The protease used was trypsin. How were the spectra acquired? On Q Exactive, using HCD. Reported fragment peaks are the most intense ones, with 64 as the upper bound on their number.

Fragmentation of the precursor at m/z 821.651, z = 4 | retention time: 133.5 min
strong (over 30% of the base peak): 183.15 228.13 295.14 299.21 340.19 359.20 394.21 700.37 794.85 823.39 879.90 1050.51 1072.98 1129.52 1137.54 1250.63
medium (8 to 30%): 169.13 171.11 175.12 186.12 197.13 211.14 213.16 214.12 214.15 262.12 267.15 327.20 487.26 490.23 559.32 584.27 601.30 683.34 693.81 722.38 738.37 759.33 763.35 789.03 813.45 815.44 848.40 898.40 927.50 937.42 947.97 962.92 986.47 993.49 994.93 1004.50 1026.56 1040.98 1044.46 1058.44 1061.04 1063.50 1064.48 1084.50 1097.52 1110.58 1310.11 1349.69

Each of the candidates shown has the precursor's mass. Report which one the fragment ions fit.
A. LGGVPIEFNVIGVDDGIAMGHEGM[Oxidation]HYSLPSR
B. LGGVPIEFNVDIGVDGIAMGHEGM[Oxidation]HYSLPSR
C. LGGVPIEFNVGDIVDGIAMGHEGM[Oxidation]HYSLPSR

LGGVPIEFNVIGVDDGIAMGHEGM[Oxidation]HYSLPSR, labeled A. Looking at matched b and y ions, we get 21 for A, 18 for B and 18 for C.

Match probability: 98%
Ion assignments: 171.11 -> b2 | 175.12 -> y1 | 214.12 -> int(GGV) | 228.13 -> b3 | 299.21 -> a4 | 327.20 -> b4 | 340.19 -> int(PIE) | 359.20 -> y3 | 487.26 -> int(PIEF) | 490.23 -> int(EFNV) | 559.32 -> y5 | 601.30 -> int(PIEFN) | 693.81 -> y12²⁺ | 700.37 -> int(PIEFNV) | 722.38 -> y6 | 759.33 -> y13²⁺ | 794.85 -> y14²⁺ | 813.45 -> b8 | 879.90 -> y16²⁺ | 927.50 -> b9 | 937.42 -> y17²⁺ | 986.47 -> y27³⁺ | 994.93 -> y18²⁺ | 1026.56 -> b10 | 1040.98 -> y20-CH4SO²⁺ | 1044.46 -> y19²⁺ | 1063.50 -> y9 | 1072.98 -> y20²⁺ | 1097.52 -> y21-CH4SO²⁺ | 1129.52 -> y21²⁺